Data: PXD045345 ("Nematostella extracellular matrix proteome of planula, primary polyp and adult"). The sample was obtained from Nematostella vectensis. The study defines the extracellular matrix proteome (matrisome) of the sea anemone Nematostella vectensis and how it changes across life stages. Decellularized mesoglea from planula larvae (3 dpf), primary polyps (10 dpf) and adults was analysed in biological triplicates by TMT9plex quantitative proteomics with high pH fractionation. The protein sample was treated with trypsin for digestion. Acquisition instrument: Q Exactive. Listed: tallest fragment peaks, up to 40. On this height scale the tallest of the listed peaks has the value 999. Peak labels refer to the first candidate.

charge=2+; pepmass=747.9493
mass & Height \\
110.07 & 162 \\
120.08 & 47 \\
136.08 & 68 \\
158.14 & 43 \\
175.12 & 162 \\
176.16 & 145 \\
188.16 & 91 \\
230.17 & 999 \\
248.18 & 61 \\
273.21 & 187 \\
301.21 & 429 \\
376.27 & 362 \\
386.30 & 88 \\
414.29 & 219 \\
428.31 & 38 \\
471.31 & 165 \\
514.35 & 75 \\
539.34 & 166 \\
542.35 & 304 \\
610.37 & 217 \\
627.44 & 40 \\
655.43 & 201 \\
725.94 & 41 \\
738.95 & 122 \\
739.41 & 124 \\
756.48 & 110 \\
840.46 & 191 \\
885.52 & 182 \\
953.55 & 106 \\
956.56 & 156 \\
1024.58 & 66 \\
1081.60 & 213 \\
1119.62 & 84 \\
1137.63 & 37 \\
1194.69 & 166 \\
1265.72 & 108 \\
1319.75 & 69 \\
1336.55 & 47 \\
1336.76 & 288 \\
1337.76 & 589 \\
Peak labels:
376.27 → y1
539.34 → y2
610.37 → y3
739.41 → y4
840.46 → y5
953.55 → y6
1024.58 → y7
1081.60 → y8
1194.69 → y9
301.21 → b1
414.29 → b2
471.31 → b3
542.35 → b4
655.43 → b5
756.48 → b6
885.52 → b7
956.56 → b8
1119.62 → b9
273.21 → a1
386.30 → a2
514.35 → a4
627.44 → a5
738.95 → p-H2O^2
136.08 → imm Y
230.17 → whole tag
ID: [+229.1629]-ALGALTEAYK[+229.1629] - 99%
PTMs: a TMT 6/10/11-plex tag on the N-terminus and a TMT 6/10/11-plex tag on K10
Mass error: -1.3 ppm
Bonds covered: 9 of 9
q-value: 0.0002
Protein match: Intraflagellar transport protein 140 homolog (NEMVEDRAFT_v1g122551, A7SLF0)
Protein's organism: Nematostella vectensis
Precursor neutral mass: 1493.884 Da
Residues whose order the peaks leave open: none